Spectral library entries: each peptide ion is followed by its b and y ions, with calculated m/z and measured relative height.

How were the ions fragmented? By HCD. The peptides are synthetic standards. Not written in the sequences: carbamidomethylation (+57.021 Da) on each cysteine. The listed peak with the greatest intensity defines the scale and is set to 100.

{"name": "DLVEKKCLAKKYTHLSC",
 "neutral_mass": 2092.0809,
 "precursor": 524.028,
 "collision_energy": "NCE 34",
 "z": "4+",
 "peak_mz": [179.048, 229.118, 266.081, 328.187, 357.213, 379.165, 454.718, 516.224, 518.766, 546.294, 554.284, 572.315, 589.308, 593.337, 610.010, 610.826, 617.271, 622.331, 639.021, 660.025, 690.842, 713.419, 754.889, 780.334, 818.937, 857.969, 883.458, 908.429, 1036.524],
 "rel_int": [100, 63, 58, 6, 1, 6, 4, 4, 2, 12, 2, 7, 13, 2, 6, 2, 2, 64, 8, 2, 5, 1, 8, 5, 9, 2, 4, 3, 1],
 "label": ["y1", "b2", "y2", "b3", "b6^2", "y3", "y7^2", "y4", "y8^2", "y13^3", "y9^2", "b14^3", "y14^3", "b10^2", "b15^3", "y10^2", "y5", "y15^3", "b16^3", "y16^3", "y11^2", "b6", "y12^2", "y6", "y13^2", "b14^2", "y14^2", "y7", "y8"]}

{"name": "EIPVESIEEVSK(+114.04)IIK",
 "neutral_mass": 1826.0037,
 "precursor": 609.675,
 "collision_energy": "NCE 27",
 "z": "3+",
 "peak_mz": [147.113, 243.134, 260.197, 351.729, 373.281, 401.263, 465.785, 530.306, 586.848, 615.419, 630.364, 655.330, 694.885, 702.451, 744.419, 792.946, 801.519, 930.562, 1059.604, 1172.688, 1259.721, 1388.763],
 "rel_int": [8, 13, 6, 3, 4, 4, 1, 2, 1, 5, 3, 9, 9, 25, 4, 100, 10, 10, 12, 2, 4, 5],
 "label": ["y1", "b2", "y2", "y5^2", "y3", "y6^2", "y7^2", "y8^2", "y9^2", "y4", "y10^2", "b6", "y11^2", "y5", "y12^2", "y13^2", "y6", "y7", "y8", "y9", "y10", "y11"]}

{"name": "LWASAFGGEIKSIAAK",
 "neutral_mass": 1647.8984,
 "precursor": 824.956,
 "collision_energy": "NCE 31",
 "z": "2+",
 "peak_mz": [147.113, 218.150, 289.187, 300.171, 371.208, 402.271, 458.240, 487.287, 489.303, 529.277, 560.822, 596.340, 617.398, 639.856, 675.375, 676.345, 730.482, 733.367, 768.414, 790.388, 859.525, 916.546, 919.431, 973.568, 1032.515, 1120.636, 1191.673, 1247.642, 1278.705, 1349.742, 1360.726, 1431.763],
 "rel_int": [17, 20, 24, 100, 31, 8, 10, 3, 19, 13, 16, 8, 18, 24, 41, 3, 18, 3, 29, 6, 6, 26, 6, 94, 2, 83, 29, 3, 46, 56, 2, 3],
 "label": ["y1", "y2", "y3", "b2", "b3", "y4", "b4", "y10^2", "y5", "b5", "y11^2", "y12^2", "y6", "y13^2", "y14^2", "b6", "y7", "b7", "y15^2", "b8", "y8", "y9", "b9", "y10", "b10", "y11", "y12", "b12", "y13", "y14", "b13", "b14"]}

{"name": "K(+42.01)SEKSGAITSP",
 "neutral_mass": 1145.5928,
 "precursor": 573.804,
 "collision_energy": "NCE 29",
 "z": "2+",
 "peak_mz": [116.071, 203.103, 258.145, 304.150, 365.690, 387.187, 422.232, 472.756, 516.272, 602.314, 730.373, 843.457, 944.505, 1031.537],
 "rel_int": [100, 78, 8, 6, 3, 2, 3, 19, 15, 3, 29, 45, 33, 30],
 "label": ["y1", "y2", "b2", "y3", "b7^2", "b3", "b8^2", "b9^2", "b10^2", "b5", "b7", "b8", "b9", "b10"]}

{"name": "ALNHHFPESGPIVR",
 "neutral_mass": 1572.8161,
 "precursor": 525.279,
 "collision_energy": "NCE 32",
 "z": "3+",
 "peak_mz": [175.119, 185.128, 242.666, 271.176, 274.187, 287.148, 299.171, 360.682, 387.271, 409.209, 427.740, 436.230, 473.730, 484.324, 501.274, 541.346, 545.757, 569.804, 573.289, 628.378, 638.333, 695.355, 720.358, 751.897, 757.420, 854.473, 1001.541, 1138.600],
 "rel_int": [27, 27, 20, 2, 8, 10, 3, 23, 10, 5, 58, 17, 7, 30, 5, 7, 3, 12, 80, 50, 12, 23, 63, 3, 42, 100, 20, 10],
 "label": ["y1", "b2", "y4^2", "y5^2", "y2", "b5^2", "b3", "b6^2", "y3", "b7^2", "y8^2", "b4", "b8^2", "y4", "y9^2", "y5", "b10^2", "y10^2", "b5", "y6", "y11^2", "y12^2", "b6", "y13^2", "y7", "y8", "y9", "y10"]}

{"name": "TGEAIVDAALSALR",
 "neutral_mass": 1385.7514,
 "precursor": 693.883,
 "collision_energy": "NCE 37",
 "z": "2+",
 "peak_mz": [159.076, 175.119, 288.119, 359.156, 359.240, 446.272, 472.240, 559.356, 571.309, 630.393, 701.430, 816.457, 915.526, 1028.610, 1099.647, 1228.690],
 "rel_int": [57, 26, 82, 95, 8, 18, 12, 16, 1, 21, 68, 69, 100, 31, 18, 1],
 "label": ["b2", "y1", "b3", "b4", "y3", "y4", "b5", "y5", "b6", "y6", "y7", "y8", "y9", "y10", "y11", "y12"]}

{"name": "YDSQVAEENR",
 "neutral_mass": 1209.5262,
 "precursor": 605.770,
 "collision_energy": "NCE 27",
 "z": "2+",
 "peak_mz": [175.119, 279.098, 289.162, 366.130, 418.204, 423.209, 466.725, 494.188, 547.247, 593.257, 618.284, 664.294, 717.353, 845.411, 932.443, 1047.470],
 "rel_int": [2, 40, 10, 9, 13, 2, 7, 14, 26, 12, 100, 2, 47, 8, 24, 9],
 "label": ["y1", "b2", "y2", "b3", "y3", "y7^2", "y8^2", "b4", "y4", "b5", "y5", "b6", "y6", "y7", "y8", "y9"]}

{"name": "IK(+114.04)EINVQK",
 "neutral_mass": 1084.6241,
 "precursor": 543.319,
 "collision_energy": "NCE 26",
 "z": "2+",
 "peak_mz": [147.113, 275.171, 356.229, 356.703, 374.240, 406.237, 470.267, 485.272, 486.777, 488.283, 598.356, 601.367, 712.399, 730.409, 811.467, 939.526, 972.547],
 "rel_int": [21, 16, 18, 4, 8, 5, 2, 15, 60, 16, 8, 19, 19, 100, 24, 15, 27],
 "label": ["y1", "y2", "b2", "b5^2", "y3", "b6^2", "b7^2", "b3", "y7^2", "y4", "b4", "y5", "b5", "y6", "b6", "b7", "y7"]}

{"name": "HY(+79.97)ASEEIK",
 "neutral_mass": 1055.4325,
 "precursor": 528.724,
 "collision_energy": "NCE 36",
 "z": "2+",
 "peak_mz": [147.113, 260.197, 381.096, 452.133, 539.165, 668.208, 797.250, 910.334, 919.381],
 "rel_int": [100, 37, 48, 25, 9, 49, 94, 9, 12],
 "label": ["y1", "y2", "b2", "b3", "b4", "b5", "b6", "b7", "y7"]}